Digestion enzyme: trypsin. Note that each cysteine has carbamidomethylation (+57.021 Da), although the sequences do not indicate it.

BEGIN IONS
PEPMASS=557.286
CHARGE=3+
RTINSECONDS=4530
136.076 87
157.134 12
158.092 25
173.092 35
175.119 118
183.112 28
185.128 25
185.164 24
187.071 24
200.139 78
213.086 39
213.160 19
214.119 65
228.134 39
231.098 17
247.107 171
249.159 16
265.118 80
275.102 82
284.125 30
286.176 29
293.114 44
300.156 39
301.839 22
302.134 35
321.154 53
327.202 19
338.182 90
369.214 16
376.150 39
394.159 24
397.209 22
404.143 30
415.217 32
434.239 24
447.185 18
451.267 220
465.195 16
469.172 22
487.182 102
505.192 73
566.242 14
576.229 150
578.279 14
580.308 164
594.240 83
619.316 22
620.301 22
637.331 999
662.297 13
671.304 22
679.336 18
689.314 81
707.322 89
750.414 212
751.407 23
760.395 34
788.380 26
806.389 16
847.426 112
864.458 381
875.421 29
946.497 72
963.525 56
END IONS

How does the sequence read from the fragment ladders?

Taking the precursor at m/z 557.286 with its charge of 3+, we get a neutral mass of 1668.836 Da.

y series, C-terminal residue first, counted from water plus a proton (19.018):
y1 175.119: +156.101 = R
y2 338.182: +163.063 = Y
y3 451.267: +113.085 = L/I
y4 580.308: +129.041 = E
y5 637.331: +57.023 = G
y6 750.414: +113.083 = L/I
y7 864.458: +114.044 = N
y8 963.525: +99.067 = V
Going from the last y ion to the whole peptide (MH+): 706.32 = a gap of unknown composition

b series from the N-terminal end, starting value H+ (1.007):
b2 293.114: +292.107 = a gap consistent with E + Y
b 594.240: +301.126 = a gap consistent with D + W
b 707.322: +113.082 = L/I
b 806.389: +99.067 = V

These steps get as far as <gap 292.107><gap 301.126>LVNLGELYR, leaving the gaps open. L stands for leucine or isoleucine, which have the same mass.

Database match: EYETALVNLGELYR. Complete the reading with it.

292.107 Da is EY, whose residues add up to 292.106.
301.126 Da is ETA, whose residues add up to 301.127.
Whole peptide: calculated 1668.836 Da, measured 1668.836.

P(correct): 99%
Peak labels:
637.33 → y5+
864.46 → y7+
451.27 → y3+
750.41 → y6+
580.31 → y4+
576.23 → b5-H2O+
175.12 → y1+
847.43 → y7-NH3+
338.18 → y2+
707.32 → b6+
136.08 → Y immonium
594.24 → b5+
275.10 → b2-H2O+
689.31 → b6-H2O+
265.12 → a2+
200.14 → int NL-CO
505.19 → b4-H2O+
946.50 → y8-NH3+
214.12 → int VN
963.53 → y8+
321.15 → y2-NH3+
293.11 → b2+
300.16 → int LGE
228.13 → int NL
213.09 → int ET-H2O
173.09 → int TA
302.13 → int ETA
415.22 → int ETAL
284.13 → int ETA-H2O
404.14 → b3-H2O+
286.18 → int TAL
788.38 → b7-H2O+
158.09 → y1-NH3+
185.13 → int AL
434.24 → y3-NH3+
185.16 → int LV-CO
394.16 → a3+
187.07 → int GE
620.30 → y5-NH3+
619.32 → y5-H2O+
327.20 → int LVN
213.16 → int LV
231.10 → int ET
806.39 → b7+
465.20 → int YETA
566.24 → a5+
157.13 → int AL-CO